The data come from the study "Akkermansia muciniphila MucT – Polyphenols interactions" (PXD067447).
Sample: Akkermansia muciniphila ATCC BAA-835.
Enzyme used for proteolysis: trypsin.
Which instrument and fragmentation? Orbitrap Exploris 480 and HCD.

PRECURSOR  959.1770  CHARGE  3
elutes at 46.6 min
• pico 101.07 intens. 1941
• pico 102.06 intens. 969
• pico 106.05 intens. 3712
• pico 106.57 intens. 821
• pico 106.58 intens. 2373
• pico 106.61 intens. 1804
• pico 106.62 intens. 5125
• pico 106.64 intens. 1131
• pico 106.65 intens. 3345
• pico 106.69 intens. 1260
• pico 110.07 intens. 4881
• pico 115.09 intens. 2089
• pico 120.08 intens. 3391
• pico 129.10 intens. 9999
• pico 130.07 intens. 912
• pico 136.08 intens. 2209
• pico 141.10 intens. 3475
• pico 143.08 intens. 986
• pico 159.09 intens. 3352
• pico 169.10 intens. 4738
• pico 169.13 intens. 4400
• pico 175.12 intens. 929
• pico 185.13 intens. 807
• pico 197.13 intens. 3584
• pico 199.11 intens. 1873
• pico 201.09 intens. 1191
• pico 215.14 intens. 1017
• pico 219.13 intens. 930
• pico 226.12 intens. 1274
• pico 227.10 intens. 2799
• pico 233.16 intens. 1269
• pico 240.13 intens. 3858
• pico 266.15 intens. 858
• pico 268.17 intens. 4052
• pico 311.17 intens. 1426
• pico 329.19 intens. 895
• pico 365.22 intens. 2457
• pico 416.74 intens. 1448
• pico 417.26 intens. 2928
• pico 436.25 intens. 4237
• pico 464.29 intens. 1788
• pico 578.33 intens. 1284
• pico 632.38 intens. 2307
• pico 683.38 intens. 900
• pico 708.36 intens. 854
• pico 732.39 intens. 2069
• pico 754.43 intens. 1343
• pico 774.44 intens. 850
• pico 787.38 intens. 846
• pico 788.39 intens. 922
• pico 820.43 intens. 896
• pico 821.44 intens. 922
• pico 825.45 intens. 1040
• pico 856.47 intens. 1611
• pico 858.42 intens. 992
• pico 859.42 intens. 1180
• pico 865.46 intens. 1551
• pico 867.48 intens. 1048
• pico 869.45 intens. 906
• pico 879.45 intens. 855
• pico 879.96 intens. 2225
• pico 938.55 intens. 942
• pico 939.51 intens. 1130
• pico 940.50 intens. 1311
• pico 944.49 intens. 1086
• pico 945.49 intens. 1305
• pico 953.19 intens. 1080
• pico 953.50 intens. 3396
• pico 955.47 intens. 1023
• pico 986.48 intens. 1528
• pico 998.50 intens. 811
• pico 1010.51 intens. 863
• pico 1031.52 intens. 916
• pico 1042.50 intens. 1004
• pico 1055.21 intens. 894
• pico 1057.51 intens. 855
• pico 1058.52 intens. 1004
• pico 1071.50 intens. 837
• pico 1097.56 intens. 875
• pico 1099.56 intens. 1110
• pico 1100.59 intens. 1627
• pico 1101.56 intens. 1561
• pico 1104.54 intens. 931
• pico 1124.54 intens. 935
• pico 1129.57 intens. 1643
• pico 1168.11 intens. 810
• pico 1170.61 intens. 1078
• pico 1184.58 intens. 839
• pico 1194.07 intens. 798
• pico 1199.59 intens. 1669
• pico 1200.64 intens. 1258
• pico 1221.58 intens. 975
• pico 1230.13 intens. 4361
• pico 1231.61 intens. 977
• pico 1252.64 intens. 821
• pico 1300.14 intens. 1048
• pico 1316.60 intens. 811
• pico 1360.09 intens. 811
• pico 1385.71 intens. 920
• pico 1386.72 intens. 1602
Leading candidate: FIRPGVGEWQIEGFLANEFISRGPR
Certainty: 0.90
Lower-ranked matches: -
Modified residues: none | Theoretical neutral mass: 2874.4929 Da | Precursor error: +5.6 ppm | Share of listed intensity explained: 19% | Bonds covered: 8 of 24 | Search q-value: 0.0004 | Protein match: Xaa-Pro aminopeptidase (Amuc_1106, B2UR47) | Taxon: Akkermansia muciniphila | Precursor neutral mass: 2874.509 Da
Assigned peaks:
y22^2	1230.13
precursor-NH3^3	953.50
F immonium	120.08
W immonium	159.09
b3	417.26
y13^2	732.39
Q immonium	101.07
y10-NH3	1129.57
b8	856.47
b15^2	865.46
y7^2	416.74
a2	233.16
y8-NH3	944.49
b10	1170.61
E immonium	102.06
y1	175.12
y3	329.19
Likely interfering peptide: ASPGAFWVIQAWGGNPTR (2+, m/z 957.99): y7 787.38, y8 858.42, y9 986.48, y10 1099.56